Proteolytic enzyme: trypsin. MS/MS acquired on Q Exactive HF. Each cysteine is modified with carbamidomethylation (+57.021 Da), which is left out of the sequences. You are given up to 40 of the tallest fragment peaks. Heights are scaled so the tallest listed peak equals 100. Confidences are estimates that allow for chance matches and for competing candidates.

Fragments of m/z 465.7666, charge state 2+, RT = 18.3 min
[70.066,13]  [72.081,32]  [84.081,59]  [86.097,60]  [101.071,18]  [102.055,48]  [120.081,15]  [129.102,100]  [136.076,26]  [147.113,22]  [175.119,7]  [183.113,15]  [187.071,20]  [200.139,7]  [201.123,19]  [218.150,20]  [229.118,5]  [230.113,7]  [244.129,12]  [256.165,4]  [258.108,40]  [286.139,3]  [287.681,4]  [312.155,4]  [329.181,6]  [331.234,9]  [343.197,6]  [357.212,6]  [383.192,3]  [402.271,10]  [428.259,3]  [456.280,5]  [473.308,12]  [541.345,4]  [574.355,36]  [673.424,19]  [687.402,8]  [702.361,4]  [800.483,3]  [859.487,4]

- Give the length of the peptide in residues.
  10 residues.

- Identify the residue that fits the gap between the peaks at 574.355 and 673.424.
  The distance between the peaks is 99.069, which fits the residue mass of valine (V), 99.068.

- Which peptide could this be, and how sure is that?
  AGEVTAAIAK - confident, 99%

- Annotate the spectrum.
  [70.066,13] [?]  [72.081,32] [imm(V)]  [84.081,59] [imm(K-NH3)]  [86.097,60] [imm(L/I)]  [101.071,18] [a2]  [102.055,48] [imm(E)]  [120.081,15] [?]  [129.102,100] [y1-H2O]  [136.076,26] [?]  [147.113,22] [y1]  [175.119,7] [?]  [183.113,15] [?]  [187.071,20] [internal-GE]  [200.139,7] [y2-H2O]  [201.123,19] [y2-NH3]  [218.150,20] [y2]  [229.118,5] [internal-EV]  [230.113,7] [a3]  [244.129,12] [internal-TAA]  [256.165,4] [internal-AAI]  [258.108,40] [b3]  [286.139,3] [internal-GEV]  [287.681,4] [y6^2]  [312.155,4] [?]  [329.181,6] [?]  [331.234,9] [y3]  [343.197,6] [internal-VTAA]  [357.212,6] [internal-TAAI]  [383.192,3] [?]  [402.271,10] [y4]  [428.259,3] [?]  [456.280,5] [y5-NH3]  [473.308,12] [y5]  [541.345,4] [?]  [574.355,36] [y6]  [673.424,19] [y7]  [687.402,8] [?]  [702.361,4] [?]  [800.483,3] [?]  [859.487,4] [y9]

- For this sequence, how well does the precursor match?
  The expected m/z is 465.7664, making the error +0.5 ppm.

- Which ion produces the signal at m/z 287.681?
  m/z 287.681 is identified as y6^2, representing the last 6 residues (TAAIAK), charge 2+.

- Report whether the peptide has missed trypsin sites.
  No missed sites.